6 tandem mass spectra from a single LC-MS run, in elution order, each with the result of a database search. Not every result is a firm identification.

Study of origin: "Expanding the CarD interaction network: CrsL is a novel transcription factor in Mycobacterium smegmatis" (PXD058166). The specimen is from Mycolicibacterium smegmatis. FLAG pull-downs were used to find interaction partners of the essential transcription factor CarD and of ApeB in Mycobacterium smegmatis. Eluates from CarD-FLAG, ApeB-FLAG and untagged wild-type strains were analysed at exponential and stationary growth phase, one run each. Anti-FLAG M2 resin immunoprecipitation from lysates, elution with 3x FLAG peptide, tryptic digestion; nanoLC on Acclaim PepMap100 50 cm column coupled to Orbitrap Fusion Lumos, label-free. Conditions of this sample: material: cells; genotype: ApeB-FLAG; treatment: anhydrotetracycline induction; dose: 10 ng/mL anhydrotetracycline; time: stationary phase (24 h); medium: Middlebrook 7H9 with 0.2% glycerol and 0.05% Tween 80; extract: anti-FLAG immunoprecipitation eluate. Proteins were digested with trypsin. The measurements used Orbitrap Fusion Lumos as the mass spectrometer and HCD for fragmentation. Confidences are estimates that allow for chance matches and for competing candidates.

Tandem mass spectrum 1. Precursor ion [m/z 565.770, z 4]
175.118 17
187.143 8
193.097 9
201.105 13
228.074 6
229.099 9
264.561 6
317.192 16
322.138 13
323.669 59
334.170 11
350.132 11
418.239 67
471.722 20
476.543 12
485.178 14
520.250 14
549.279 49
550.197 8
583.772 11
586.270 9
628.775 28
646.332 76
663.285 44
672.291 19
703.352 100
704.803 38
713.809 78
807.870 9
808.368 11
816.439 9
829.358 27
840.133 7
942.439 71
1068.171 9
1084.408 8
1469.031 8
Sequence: (cam)-YEHRADLPC(cam)GSTIGPMTAAR
Assignment confidence: 60%
Alternative assignments: YEH(cam)RADLPC(cam)GSTIGPMTAAR (10%)
The peaks do not settle the modification site.
Peaks accounted for (first sequence): y1 = 175.118 | y3 = 317.192 | y4 = 418.239 | y5 = 549.279 | y6 = 646.332 | y6++ = 323.669 | y7 = 703.352 | y8 = 816.439 | b2 = 350.132 | b6 = 829.358 | b7 = 942.439 | b7++ = 471.722 | b8++ = 520.250 | b10++ = 628.775 | b11++ = 672.291 | b14++ = 807.870 | b11-H2O++ = 663.285 | b12-H2O++ = 713.809 | a1 = 193.097 | a2 = 322.138 | PM-CO internal = 201.105 | PM internal = 229.099 | b14++ 13C = 808.368

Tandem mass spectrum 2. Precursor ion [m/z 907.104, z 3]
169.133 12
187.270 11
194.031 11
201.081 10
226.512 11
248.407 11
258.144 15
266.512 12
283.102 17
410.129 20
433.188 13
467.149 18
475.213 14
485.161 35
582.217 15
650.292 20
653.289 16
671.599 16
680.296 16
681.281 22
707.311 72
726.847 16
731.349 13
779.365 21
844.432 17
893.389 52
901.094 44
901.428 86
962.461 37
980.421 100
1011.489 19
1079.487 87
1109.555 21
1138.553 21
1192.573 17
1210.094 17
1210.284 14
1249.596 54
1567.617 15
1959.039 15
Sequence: QGDSGGPVVC(cam)SGKLQGIVSWGSGC(cam)AQK
Assignment confidence: 90%
Mods: carbamidomethylation on C10 and carbamidomethylation on C24 | Formula: C113H183N35O39S2 | Theoretical neutral mass: 2718.2854 Da | Cleavages seen: 10 of 26 | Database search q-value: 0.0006 | Protein: Serine protease 1 (PRSS1, P00760) | Protein positions: 197-223 | Protein's organism: Bos taurus | Termini: one end was not made by the enzyme
Peaks accounted for: y6 = 650.292 | y7 = 707.311 | y8 = 893.389 | y9 = 980.421 | y10 = 1079.487 | y11 = 1192.573 | y12 = 1249.596 | y19++ = 1011.489 | y21++ = 1109.555 | y24++ = 1210.094 | y2-NH3 = 258.144 | b3-H2O = 283.102 | b6-NH3 = 485.161 | b7-NH3 = 582.217 | b8-H2O = 680.296 | b8-NH3 = 681.281 | b9-H2O = 779.365 | b15-H2O++ = 726.847 | precursor-H2O+++ = 901.094 | precursor-NH3+++ = 901.428

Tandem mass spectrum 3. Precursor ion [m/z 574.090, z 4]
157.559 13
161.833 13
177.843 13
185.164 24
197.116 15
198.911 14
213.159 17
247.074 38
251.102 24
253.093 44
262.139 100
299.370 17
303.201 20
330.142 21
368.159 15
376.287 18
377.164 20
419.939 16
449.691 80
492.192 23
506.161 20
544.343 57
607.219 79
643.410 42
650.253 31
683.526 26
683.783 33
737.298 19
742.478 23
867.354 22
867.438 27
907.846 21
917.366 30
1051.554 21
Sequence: LVLGVHYPTDVVTGVVVGALVGK as its M+1 isotope
Assignment confidence: 60%
Peaks accounted for: y3 = 303.201 | y6 = 544.343 | y7 = 643.410 | y8 = 742.478 | b2 = 213.159 | a2 = 185.164

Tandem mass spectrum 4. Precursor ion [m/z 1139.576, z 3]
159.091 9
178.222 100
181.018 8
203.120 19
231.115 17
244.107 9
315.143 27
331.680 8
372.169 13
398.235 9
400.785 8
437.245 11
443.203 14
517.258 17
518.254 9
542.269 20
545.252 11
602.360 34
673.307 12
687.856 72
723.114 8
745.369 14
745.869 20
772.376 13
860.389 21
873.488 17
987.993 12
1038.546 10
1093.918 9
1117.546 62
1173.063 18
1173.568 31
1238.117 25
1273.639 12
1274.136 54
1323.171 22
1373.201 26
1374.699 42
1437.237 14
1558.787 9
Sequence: MVAGWQVVALQPYGGAWLN(deam)SWLDRDLGISGR
Assignment confidence: 90%
Mods: deamidation on N19 | Formula: C156H234N42O43S | Theoretical neutral mass: 3415.7136 Da | Cleavages seen: 11 of 30 | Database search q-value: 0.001 | Protein: Probable M18 family aminopeptidase 2 (apeB, I7FLC6) | Protein positions: 91-121 | Protein's organism: Mycolicibacterium smegmatis
Peaks accounted for: y6 = 602.360 | y8 = 873.488 | y8++ = 437.245 | y12 = 1374.699 | y12++ = 687.856 | y13++ = 745.369 | y20++ = 1117.546 | y22++ = 1238.117 | y23++ = 1273.639 | y24++ = 1323.171 | b2 = 231.115 | b5 = 545.252 | b6 = 673.307 | b7 = 772.376 | y21-NH3++ = 1173.063 | b10-NH3 = 1038.546 | a2 = 203.120 | a5 = 517.258 | GW internal = 244.107 | WQ internal = 315.143 | QVVA internal = 398.235 | AGWQ internal = 443.203 | imm W = 159.091 | y13++ 13C = 745.869 | y21-NH3++ 13C = 1173.568

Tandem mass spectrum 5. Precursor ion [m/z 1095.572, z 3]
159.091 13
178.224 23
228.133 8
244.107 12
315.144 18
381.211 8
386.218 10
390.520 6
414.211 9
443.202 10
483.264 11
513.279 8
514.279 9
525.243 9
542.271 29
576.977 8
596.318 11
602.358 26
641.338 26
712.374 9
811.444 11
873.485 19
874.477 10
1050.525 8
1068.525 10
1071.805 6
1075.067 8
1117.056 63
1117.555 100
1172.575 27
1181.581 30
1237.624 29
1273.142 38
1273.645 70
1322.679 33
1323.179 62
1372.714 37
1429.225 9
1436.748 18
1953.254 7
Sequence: VAGWQVVALQPYGGAWLNSWLDRDLGISGR
Assignment confidence: 90%
Mods: none | Formula: C151H226N42O41 | Theoretical neutral mass: 3283.6891 Da | Cleavages seen: 10 of 29 | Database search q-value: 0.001 | Protein: Probable M18 family aminopeptidase 2 (apeB, I7FLC6) | Protein positions: 92-121 | Protein's organism: Mycolicibacterium smegmatis | Termini: one end was not made by the enzyme
Peaks accounted for: y6 = 602.358 | y8 = 873.485 | y19++ = 1068.525 | y20++ = 1117.056 | y22++ = 1237.624 | y23++ = 1273.142 | y24++ = 1322.679 | b3 = 228.133 | b4 = 414.211 | b5 = 542.271 | b6 = 641.338 | b8 = 811.444 | y21-NH3++ = 1172.575 | b5-NH3 = 525.243 | a4 = 386.218 | a5 = 514.279 | GW internal = 244.107 | WQ internal = 315.144 | AGWQ internal = 443.202 | WQVV internal = 513.279 | imm W = 159.091 | y20++ 13C = 1117.555 | y23++ 13C = 1273.645 | y24++ 13C = 1323.179

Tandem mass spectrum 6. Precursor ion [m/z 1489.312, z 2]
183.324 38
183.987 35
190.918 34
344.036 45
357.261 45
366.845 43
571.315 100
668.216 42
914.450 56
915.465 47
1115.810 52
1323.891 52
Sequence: none found